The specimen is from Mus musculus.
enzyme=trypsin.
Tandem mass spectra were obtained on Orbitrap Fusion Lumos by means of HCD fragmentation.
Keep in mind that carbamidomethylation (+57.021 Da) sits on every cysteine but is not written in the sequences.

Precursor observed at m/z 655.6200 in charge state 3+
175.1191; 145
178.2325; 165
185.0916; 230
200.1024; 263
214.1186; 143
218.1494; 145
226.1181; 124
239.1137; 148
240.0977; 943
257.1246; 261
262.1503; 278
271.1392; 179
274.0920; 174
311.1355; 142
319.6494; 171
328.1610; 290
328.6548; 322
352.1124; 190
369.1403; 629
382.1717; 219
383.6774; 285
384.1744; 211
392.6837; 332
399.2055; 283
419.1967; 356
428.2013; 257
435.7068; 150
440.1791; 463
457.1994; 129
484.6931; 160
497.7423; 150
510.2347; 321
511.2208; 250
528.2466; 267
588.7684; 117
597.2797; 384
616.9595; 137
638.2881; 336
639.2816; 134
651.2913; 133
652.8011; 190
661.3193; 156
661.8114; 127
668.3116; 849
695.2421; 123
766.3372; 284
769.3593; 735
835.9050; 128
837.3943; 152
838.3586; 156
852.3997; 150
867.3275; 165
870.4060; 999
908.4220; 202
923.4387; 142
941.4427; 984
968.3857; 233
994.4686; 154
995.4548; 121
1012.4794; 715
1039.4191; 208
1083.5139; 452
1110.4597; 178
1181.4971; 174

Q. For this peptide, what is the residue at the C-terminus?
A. That is arginine (R).

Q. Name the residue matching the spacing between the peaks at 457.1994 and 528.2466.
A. Subtraction gives 71.0472, which matches the residue mass of alanine (A) (71.0371).

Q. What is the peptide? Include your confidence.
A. QQEAAQQAAATTAS(+79.97)EHSR [95%]

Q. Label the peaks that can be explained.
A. 175.1191 y1; 200.1024 int(AQ); 214.1186 int(AAA); 239.1137 b2-H2O; 240.0977 b2-NH3; 257.1246 b2; 262.1503 y2; 271.1392 int(AAQ); 328.1610 int(AQQ); 369.1403 b3-NH3; 399.2055 y3; 435.7068 y8-H3PO4^2; 440.1791 b4-NH3; 457.1994 b4; 484.6931 y8^2; 510.2347 b5-H2O; 511.2208 b5-NH3; 528.2466 b5; 597.2797 y5-H3PO4; 638.2881 b6-H2O; 639.2816 b6-NH3; 668.3116 y6-H3PO4; 695.2421 y5; 766.3372 b7-H2O; 769.3593 y7-H3PO4; 837.3943 b8-H2O; 838.3586 b8-NH3; 867.3275 y7; 870.4060 y8-H3PO4; 908.4220 b9-H2O; 941.4427 y9-H3PO4; 968.3857 y8; 1012.4794 y10-H3PO4; 1039.4191 y9; 1083.5139 y11-H3PO4; 1110.4597 y10; 1181.4971 y11